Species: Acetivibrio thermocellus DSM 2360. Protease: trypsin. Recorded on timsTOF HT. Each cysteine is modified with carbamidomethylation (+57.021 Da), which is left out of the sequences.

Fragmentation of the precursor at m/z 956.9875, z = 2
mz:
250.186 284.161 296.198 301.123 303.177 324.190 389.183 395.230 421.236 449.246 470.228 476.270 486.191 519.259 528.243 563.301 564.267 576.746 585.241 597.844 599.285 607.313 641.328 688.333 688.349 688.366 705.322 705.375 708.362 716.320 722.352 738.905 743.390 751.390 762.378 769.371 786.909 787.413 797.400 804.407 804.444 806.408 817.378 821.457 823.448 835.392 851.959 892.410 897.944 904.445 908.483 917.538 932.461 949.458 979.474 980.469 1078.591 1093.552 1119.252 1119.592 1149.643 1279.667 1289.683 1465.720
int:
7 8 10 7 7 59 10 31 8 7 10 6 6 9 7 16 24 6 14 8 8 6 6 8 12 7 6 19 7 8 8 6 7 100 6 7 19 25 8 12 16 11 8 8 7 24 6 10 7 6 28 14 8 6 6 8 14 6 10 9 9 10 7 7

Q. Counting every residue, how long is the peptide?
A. The peptide has 18 residues.

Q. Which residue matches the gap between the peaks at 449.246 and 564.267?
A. The two peaks differ by 115.021; this matches aspartate (D), residue mass 115.027.

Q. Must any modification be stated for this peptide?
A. No.

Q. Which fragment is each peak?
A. y6 = 708.362, y7 +L = 821.457, y8 +S = 908.483, y10 +GI = 1078.591, y11 +A = 1149.643, y15++ = 806.408, b4 = 449.246, b5 +D = 564.267, b8 +AEA = 835.392, b9 +G = 892.410, y15-H2O++ = 797.400, y17-NH3++ = 897.944, b3-H2O = 284.161, b8-H2O = 817.378

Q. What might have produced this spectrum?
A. TSIFDAEAGISLNSNFVK - 99%

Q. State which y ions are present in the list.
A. y6, y7, y8, y10, y11 and y15.